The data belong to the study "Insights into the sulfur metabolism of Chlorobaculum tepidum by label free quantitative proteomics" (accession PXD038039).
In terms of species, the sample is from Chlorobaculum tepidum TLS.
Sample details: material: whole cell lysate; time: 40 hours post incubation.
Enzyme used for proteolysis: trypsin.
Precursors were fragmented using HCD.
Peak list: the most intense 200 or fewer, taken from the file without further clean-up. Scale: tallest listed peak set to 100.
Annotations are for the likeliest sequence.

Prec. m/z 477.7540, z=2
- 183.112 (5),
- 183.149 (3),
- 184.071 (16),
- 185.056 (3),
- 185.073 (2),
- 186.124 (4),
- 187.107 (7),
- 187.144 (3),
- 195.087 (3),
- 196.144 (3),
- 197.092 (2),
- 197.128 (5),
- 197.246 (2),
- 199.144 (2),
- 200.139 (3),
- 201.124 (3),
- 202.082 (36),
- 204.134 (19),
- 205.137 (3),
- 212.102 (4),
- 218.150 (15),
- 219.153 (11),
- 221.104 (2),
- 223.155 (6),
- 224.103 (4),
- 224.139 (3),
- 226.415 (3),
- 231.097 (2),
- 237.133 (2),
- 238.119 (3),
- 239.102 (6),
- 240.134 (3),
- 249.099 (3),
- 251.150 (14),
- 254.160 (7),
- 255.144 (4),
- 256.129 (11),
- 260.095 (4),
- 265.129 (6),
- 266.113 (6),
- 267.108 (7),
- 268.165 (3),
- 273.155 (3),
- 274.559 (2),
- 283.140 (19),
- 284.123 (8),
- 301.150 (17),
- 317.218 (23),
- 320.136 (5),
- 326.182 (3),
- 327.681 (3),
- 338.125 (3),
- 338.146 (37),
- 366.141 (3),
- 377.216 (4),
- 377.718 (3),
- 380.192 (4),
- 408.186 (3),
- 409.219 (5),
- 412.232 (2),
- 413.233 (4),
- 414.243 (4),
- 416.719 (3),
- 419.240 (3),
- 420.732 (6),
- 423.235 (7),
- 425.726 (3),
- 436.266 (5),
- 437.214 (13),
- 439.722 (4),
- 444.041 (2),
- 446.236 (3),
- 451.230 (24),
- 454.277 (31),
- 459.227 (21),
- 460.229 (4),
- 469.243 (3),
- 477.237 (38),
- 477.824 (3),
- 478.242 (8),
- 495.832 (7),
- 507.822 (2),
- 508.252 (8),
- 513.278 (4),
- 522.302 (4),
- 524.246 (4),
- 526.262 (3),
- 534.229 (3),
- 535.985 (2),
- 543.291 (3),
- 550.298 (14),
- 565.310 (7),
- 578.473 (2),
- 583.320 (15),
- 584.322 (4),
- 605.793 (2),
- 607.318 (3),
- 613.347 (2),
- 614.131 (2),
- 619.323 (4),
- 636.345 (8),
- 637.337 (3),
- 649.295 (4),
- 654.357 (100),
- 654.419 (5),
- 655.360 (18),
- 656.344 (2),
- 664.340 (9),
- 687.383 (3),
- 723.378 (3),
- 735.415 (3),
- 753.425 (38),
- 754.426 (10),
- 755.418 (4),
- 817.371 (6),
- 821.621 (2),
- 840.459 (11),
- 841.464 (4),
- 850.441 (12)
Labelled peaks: 204.134 is y2 +GK | 317.218 is y3 +L | 454.277 is y4 +H | 583.320 is y5 +E | 654.357 is y6 +A | 327.681 is y6^2 | 753.425 is y7 +V | 377.216 is y7^2 | 840.459 is y8 +S | 420.732 is y8^2 | 202.082 is b2 +NS | 301.150 is b3 +V | 186.124 is y2-18 | 187.107 is y2-17 | 436.266 is y4-18 | 565.310 is y5-18 | 636.345 is y6-18 | 735.415 is y7-18 | 184.071 is b2-18 | 185.056 is b2-17 | 283.140 is b3-18 | 284.123 is b3-17 | 273.155 is a3 | 469.243 is p-17^2 | 223.155 is int(HL-28) | 249.099 is int(EH-18) | 251.150 is int(HL) | 267.108 is int(EH) | 320.136 is int(AEH-18) | 338.146 is int(AEH) | 380.192 is int(EHL) | 437.214 is int(VAEH) | 451.230 is int(AEHL) | 185.073 is b2-18 M+1 | 205.137 is y2 M+1 | 377.718 is y7^2 M+1 | 584.322 is y5 M+1 | 655.360 is y6 M+1 | 754.426 is y7 M+1 | 841.464 is y8 M+1
Putative peptide: NSVAEHLGK, confident, 99%
Molecular formula: C40H67N13O14; Theoretical neutral mass: 953.4930 Da; Matched intensity: 59%; Cleavages seen: 7 of 8; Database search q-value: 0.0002; Taxon: Chlorobaculum tepidum; Measured neutral mass: 953.493 Da